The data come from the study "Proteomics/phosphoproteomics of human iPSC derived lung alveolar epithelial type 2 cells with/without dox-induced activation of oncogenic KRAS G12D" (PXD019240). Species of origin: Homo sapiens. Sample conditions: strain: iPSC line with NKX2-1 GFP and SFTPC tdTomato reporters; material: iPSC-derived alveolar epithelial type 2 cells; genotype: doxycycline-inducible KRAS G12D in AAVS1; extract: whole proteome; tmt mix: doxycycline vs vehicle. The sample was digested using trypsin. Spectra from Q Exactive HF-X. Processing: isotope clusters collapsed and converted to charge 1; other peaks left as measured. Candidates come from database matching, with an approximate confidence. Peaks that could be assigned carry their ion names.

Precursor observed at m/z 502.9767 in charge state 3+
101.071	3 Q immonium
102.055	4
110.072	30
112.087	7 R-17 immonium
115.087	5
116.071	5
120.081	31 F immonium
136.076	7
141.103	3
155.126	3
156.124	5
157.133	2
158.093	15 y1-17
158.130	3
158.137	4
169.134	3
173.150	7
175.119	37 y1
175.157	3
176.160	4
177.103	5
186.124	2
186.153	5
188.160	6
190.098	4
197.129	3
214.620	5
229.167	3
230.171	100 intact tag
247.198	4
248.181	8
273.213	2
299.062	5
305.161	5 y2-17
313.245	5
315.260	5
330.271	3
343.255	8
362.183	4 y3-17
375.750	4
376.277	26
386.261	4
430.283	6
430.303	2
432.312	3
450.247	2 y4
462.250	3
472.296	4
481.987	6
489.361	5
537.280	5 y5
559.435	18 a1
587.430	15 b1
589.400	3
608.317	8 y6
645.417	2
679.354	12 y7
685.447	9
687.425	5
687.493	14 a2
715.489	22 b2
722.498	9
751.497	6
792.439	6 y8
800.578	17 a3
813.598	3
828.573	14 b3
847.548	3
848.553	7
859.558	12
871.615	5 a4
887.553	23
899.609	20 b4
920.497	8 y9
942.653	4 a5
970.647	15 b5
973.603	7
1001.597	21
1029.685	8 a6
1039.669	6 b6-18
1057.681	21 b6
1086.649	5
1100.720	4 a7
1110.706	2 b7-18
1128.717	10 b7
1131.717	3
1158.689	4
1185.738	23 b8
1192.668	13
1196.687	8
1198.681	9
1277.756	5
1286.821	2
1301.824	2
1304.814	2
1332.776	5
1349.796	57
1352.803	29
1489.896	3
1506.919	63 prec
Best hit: [TMT6plex]-K[TMT6plex]QLAASAGFR (confidence 99%)
Formula: C62[13C]8H117N17[15N]2O17
Error: -0.1 ppm
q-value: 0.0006
Protein match: eEF1A lysine and N-terminal methyltransferase (METTL13, Q8N6R0)
Precursor neutral mass: 1505.908 Da